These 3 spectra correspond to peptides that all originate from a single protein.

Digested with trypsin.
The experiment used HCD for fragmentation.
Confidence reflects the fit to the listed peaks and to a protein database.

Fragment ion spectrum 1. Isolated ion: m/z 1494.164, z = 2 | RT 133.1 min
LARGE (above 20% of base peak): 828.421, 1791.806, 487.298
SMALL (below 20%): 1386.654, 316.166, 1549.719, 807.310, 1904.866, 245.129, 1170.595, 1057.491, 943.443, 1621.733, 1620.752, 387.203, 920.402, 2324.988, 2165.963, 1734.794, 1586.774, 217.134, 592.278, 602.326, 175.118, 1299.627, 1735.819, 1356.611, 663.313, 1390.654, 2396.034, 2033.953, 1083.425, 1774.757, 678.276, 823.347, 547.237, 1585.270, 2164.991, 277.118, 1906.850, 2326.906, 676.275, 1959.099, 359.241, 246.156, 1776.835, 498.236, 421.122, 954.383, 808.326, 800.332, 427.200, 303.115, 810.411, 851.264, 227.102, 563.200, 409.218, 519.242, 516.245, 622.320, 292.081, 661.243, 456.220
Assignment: FEPFAAC(+57.02)MEIGNAYSELNDPEDQLAR (firm)
Peak assignments: 175.118: y1, 246.156: y2, 359.241: y3, 487.298: y4, 602.326: y5, 828.421: y7, 943.443: y8, 1057.491: y9, 1170.595: y10, 1299.627: y11, 1386.654: y12, 1549.719: y13, 1620.752: y14, 1734.794: y15, 1791.806: y16, 1904.866: y17, 2033.953: y18, 2164.991: y19, 2324.988: y20, 2396.034: y21, 277.118: b2, 592.278: b5, 663.313: b6, 823.347: b7, 954.383: b8, 1083.425: b9, 810.411: y7-H2O, 1774.757: y16-NH3, 217.134: internal PF-CO, 227.102: internal EP, 245.129: internal PF, 292.081: internal C(+57.02)M, 303.115: internal AAC(+57.02), 316.166: internal PFA, 387.203: internal PFAA, 421.122: internal C(+57.02)ME, 547.237: internal PFAAC(+57.02), 678.276: internal PFAAC(+57.02)M

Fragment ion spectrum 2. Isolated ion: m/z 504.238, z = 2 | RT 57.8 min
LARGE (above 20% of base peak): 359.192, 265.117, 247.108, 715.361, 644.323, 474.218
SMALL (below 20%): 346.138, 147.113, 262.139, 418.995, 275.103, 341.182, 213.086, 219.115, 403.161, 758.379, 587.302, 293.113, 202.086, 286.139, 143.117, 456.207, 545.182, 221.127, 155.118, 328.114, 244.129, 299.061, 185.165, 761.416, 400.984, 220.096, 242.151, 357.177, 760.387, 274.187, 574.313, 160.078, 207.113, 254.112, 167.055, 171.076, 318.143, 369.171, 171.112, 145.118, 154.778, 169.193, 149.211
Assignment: EYAGIDPDK (firm)
Peak assignments: 147.113: y1, 262.139: y2, 359.192: y3, 474.218: y4, 587.302: y5, 644.323: y6, 715.361: y7, 293.113: b2, 244.129: y2-H2O, 341.182: y3-H2O, 456.207: y4-H2O, 275.103: b2-H2O, 346.138: b3-H2O, 403.161: b4-H2O, 265.117: a2, 143.117: internal GI-CO, 171.112: internal GI, 213.086: internal DP, 242.151: internal AGI, 286.139: internal GID, 328.114: internal DPD, 357.177: internal AGID

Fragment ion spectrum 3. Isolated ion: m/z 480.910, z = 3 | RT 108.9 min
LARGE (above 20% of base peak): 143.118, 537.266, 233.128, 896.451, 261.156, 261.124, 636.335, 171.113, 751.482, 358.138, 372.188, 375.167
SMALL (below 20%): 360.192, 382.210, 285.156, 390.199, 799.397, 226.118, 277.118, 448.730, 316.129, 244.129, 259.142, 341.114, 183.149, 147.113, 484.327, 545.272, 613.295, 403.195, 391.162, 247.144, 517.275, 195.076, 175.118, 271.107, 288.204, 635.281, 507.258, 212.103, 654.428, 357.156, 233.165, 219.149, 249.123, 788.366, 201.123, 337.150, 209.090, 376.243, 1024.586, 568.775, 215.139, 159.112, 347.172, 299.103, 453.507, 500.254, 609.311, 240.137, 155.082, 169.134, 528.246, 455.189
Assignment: GINPYPYVFENK (firm)
Peak assignments: 147.113: y1, 261.156: y2, 390.199: y3, 537.266: y4, 636.335: y5, 799.397: y6, 896.451: y7, 448.730: y7 2+, 171.113: b2, 285.156: b3, 382.210: b4, 545.272: b5, 244.129: y2-NH3, 372.188: y3-H2O, 528.246: b5-NH3, 788.366: b7-NH3, 143.118: a2, 517.275: a5, 212.103: internal NP, 219.149: internal VF-CO, 233.128: internal PY-CO, 247.144: internal VF, 249.123: internal FE-CO, 261.124: internal PY, 277.118: internal FE, 360.192: internal PYV, 375.167: internal NPY, 391.162: internal FEN, 507.258: internal PYVF

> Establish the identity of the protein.
Lysine--tRNA ligase (lysS, A0A150WCT3, Bdellovibrio bacteriovorus).

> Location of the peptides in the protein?
GINPYPYVFENK (23-34), EYAGIDPDK (325-333), FEPFAACMEIGNAYSELNDPEDQLAR (402-427).

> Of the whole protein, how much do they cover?
Covered: 47 of 492 residues = 10%.